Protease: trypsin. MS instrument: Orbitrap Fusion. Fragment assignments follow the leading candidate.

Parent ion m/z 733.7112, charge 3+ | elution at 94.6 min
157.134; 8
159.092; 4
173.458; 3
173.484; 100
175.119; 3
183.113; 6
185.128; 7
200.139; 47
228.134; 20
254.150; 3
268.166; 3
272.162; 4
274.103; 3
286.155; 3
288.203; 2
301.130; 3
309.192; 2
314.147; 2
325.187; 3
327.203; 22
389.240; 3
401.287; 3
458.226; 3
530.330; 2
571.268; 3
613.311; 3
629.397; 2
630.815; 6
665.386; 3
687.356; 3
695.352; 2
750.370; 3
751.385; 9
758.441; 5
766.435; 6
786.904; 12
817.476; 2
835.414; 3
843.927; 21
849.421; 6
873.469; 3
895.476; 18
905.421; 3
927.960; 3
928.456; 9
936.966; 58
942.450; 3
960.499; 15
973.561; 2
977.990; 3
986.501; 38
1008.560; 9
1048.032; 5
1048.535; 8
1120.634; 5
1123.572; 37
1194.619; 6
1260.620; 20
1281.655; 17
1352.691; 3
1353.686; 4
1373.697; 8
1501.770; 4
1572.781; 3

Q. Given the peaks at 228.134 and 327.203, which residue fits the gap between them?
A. It works out to 99.069, which fits valine (V) (residue mass 99.068).

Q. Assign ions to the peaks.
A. y1 at 175.12; y2 at 288.20; y3 at 401.29; y4 at 530.33; y5 at 629.40; y6 at 758.44; y7 at 873.47; y8 at 960.50; y9 at 1123.57; y10 at 1260.62; y10++ at 630.82; y11 at 1373.70; y11++ at 687.36; y13 at 1501.77; y13++ at 751.39; y14++ at 786.90; y15++ at 843.93; y16++ at 936.97; y17++ at 986.50; b2 at 228.13; b3 at 327.20; y16-H2O++ at 927.96; y16-NH3++ at 928.46; y17-NH3++ at 977.99; b3-H2O at 309.19; a2 at 200.14; int VW at 286.16; int WN at 301.13; int NAGA at 314.15; immonium W at 159.09

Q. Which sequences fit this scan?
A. {"NLVWNAGALHYSDEVEIIR": "99%"}
Probably mixed in: LASADIETYLLEK (2+, m/z 733.39): b2 at 185.13; b3 at 272.16; y3 at 389.24; b5 at 458.23; y5 at 665.39; y6 at 766.44; y7 at 895.48; y8 at 1008.56; y10 at 1194.62; y11 at 1281.66; y12 at 1352.69